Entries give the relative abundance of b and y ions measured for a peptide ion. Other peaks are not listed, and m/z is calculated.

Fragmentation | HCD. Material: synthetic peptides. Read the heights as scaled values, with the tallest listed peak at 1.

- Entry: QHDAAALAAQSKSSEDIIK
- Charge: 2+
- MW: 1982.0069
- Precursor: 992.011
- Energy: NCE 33
Ion m/z;INTENSITY;assignment
147.113;0.29;y1
260.197;0.38;y2
266.125;0.65;b2
373.281;0.38;y3
381.152;0.50;b3
452.189;0.26;b4
488.308;0.29;y4
523.226;0.50;b5
594.263;0.82;b6
704.383;0.09;y6
707.347;0.47;b7
778.384;0.38;b8
791.415;0.59;y7
849.421;0.15;b9
859.452;0.09;y17++
927.981;0.12;y18++
1006.542;0.53;y9
1134.600;0.38;y10
1205.637;0.85;y11
1276.674;1.00;y12
1389.758;0.50;y13
1531.833;0.09;y15
1602.870;0.09;y16
END

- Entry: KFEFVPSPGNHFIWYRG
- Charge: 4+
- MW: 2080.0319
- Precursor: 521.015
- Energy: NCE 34
Ion m/z;INTENSITY;assignment
232.140;0.04;y2
276.171;0.06;b2
326.179;0.01;b5++
395.204;0.10;y3
405.213;0.11;b3
416.209;0.11;y10+++
477.570;0.09;y12+++
489.751;0.10;y7++
495.258;0.02;b9++
546.772;0.06;y8++
552.282;0.48;b4
575.283;0.10;y9++
581.283;0.31;y4
623.809;1.00;y10++
651.350;0.36;b5
667.325;0.23;y11++
694.367;0.23;y5
715.852;0.13;y12++
841.436;0.14;y6
978.494;0.04;y7
1149.559;0.01;y9
END

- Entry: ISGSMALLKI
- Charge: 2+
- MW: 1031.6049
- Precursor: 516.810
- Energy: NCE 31
Ion m/z;INTENSITY;assignment
132.102;0.06;y1
201.123;0.27;b2
258.145;0.01;b3
260.197;0.28;y2
345.177;0.02;b4
373.281;0.15;y3
451.262;0.01;b9++
476.217;0.01;b5
486.365;0.09;y4
547.254;0.26;b6
557.402;0.09;y5
660.339;0.19;b7
688.443;0.06;y6
775.475;0.07;y7
832.496;0.46;y8
901.518;0.10;b9
919.528;1.00;y9
END

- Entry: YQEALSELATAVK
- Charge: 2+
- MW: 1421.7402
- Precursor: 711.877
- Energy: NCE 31
Ion m/z;INTENSITY;assignment
147.113;0.20;y1
246.181;0.11;y2
292.129;1.00;b2
317.218;0.14;y3
418.266;0.25;y4
421.172;0.35;b3
489.303;0.23;y5
492.209;0.18;b4
602.387;0.24;y6
605.293;0.03;b5
731.430;0.31;y7
818.462;0.76;y8
931.546;0.46;y9
1002.583;0.48;y10
1131.626;0.93;y11
END

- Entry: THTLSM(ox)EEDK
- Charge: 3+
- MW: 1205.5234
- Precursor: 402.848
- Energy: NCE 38
Ion m/z;INTENSITY;assignment
147.113;0.31;y1
239.114;1.00;b2
262.140;0.41;y2
340.162;0.38;b3
391.182;0.08;y3
453.246;0.07;b4
520.225;0.19;y4
540.278;0.05;b5
667.260;0.02;y5
END

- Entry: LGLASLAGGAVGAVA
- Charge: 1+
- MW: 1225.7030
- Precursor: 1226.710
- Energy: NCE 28
Ion m/z;INTENSITY;assignment
355.234;0.10;b4
416.250;0.07;y5
442.266;0.16;b5
555.350;0.24;b6
601.330;0.14;y8
626.387;0.30;b7
672.367;0.21;y9
683.409;0.22;b8
740.430;0.44;b9
785.452;0.09;y10
811.467;1.00;b10
872.484;0.06;y11
910.536;0.84;b11
967.557;0.31;b12
1038.594;0.68;b13
1137.663;0.44;b14
END

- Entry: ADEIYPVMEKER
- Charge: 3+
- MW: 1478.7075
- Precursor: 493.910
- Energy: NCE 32
Ion m/z;INTENSITY;assignment
175.119;0.07;y1
187.071;0.35;b2
304.162;0.03;y2
316.114;0.17;b3
346.673;0.04;y5++
396.208;0.07;y6++
429.198;0.02;b4
432.257;0.07;y3
444.734;1.00;y7++
526.266;0.53;y8++
561.299;0.12;y4
582.808;0.03;y9++
647.329;0.03;y10++
692.340;0.41;y5
704.842;0.02;y11++
791.408;0.21;y6
888.461;0.68;y7
1051.524;0.11;y8
END

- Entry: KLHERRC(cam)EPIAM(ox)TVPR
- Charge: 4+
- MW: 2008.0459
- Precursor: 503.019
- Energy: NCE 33
Ion m/z;INTENSITY;assignment
127.087;0.01;b3+++
136.589;0.03;y2++
175.119;0.30;y1
186.124;0.03;y3++
242.186;0.01;b2
272.172;1.00;y2
310.165;0.03;y5++
345.684;0.02;y6++
370.526;0.11;b8+++
371.240;0.26;y3
402.877;0.22;b9+++
440.572;0.13;b10+++
464.251;0.22;b11+++
472.288;0.62;y4
490.764;0.02;b7++
508.288;0.03;b4
513.262;0.12;b12+++
546.945;0.03;b13+++
589.963;0.05;y14+++
595.289;0.07;y10++
603.812;0.14;b9++
619.323;0.14;y5
627.658;0.07;y15+++
660.354;0.33;b10++
690.360;0.12;y6
695.872;0.61;b11++
769.390;0.09;b12++
819.914;0.04;b13++
END

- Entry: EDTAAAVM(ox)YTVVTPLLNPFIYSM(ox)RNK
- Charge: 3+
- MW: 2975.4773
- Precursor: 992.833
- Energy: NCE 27
Ion m/z;INTENSITY;assignment
147.113;0.10;y1
245.077;0.10;b2
346.124;0.19;b3
417.162;0.16;b4
488.199;0.32;b5
559.236;0.54;b6
586.300;0.22;y9++
643.322;0.08;y10++
658.304;0.35;b7
699.864;0.06;y11++
804.932;0.57;y13++
805.340;0.13;b8
814.388;0.25;y6
855.456;0.57;y14++
904.990;0.71;y15++
927.472;0.05;y7
954.524;0.41;y16++
1005.048;0.62;y17++
1086.580;0.62;y18++
1160.097;1.00;y19++
1171.593;0.35;y9
1209.632;0.62;y20++
1245.150;0.36;y21++
1280.669;0.24;y22++
1285.636;0.22;y10
1608.857;0.33;y13
1709.904;0.10;y14
END

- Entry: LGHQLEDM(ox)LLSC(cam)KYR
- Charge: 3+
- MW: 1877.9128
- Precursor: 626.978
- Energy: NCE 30
Ion m/z;INTENSITY;assignment
175.119;0.10;y1
308.172;0.16;b3
313.658;0.05;y4++
338.182;0.06;y2
357.174;0.10;y5++
397.196;0.07;b7++
413.716;0.10;y6++
436.230;0.10;b4
466.277;0.07;y3
470.258;0.01;y7++
470.713;0.14;b8++
527.255;0.06;b9++
543.775;0.08;y8++
601.289;0.03;y9++
627.313;1.00;b11++
665.810;0.06;y10++
678.357;0.04;b6
713.340;0.72;y5
722.352;0.18;y11++
786.381;0.14;y12++
793.384;0.10;b7
826.424;0.36;y6
854.911;0.03;y13++
883.422;0.06;y14++
939.508;0.10;y7
940.419;0.15;b8
1053.503;0.08;b9
1166.587;0.02;b10
END

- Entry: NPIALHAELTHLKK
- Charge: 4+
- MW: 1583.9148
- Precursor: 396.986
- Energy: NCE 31
Ion m/z;INTENSITY;assignment
147.113;0.79;y1
212.103;0.04;b2
263.179;0.15;y4++
275.208;0.53;y2
313.703;0.11;y5++
325.187;0.05;b3
359.545;0.69;y9+++
370.245;0.22;y6++
388.292;0.47;y3
397.240;1.00;y10+++
420.919;0.54;y11+++
434.766;0.14;y7++
458.614;0.13;y12+++
470.285;0.67;y8++
490.965;0.05;y13+++
525.351;0.31;y4
538.814;0.75;y9++
595.356;0.28;y10++
626.398;0.24;y5
630.875;0.33;y11++
687.417;0.04;y12++
739.482;0.27;y6
868.525;0.22;y7
939.562;0.34;y8
END

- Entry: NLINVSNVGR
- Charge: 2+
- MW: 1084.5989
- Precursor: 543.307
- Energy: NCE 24
Ion m/z;INTENSITY;assignment
228.134;0.57;b2
232.140;0.05;y2
331.209;0.02;y3
341.218;0.39;b3
429.743;0.10;y8++
445.252;0.05;y4
455.261;0.07;b4
486.285;0.02;y9++
532.284;0.40;y5
554.330;0.10;b5
631.352;0.18;y6
745.395;1.00;y7
854.473;0.01;b8
858.479;0.78;y8
END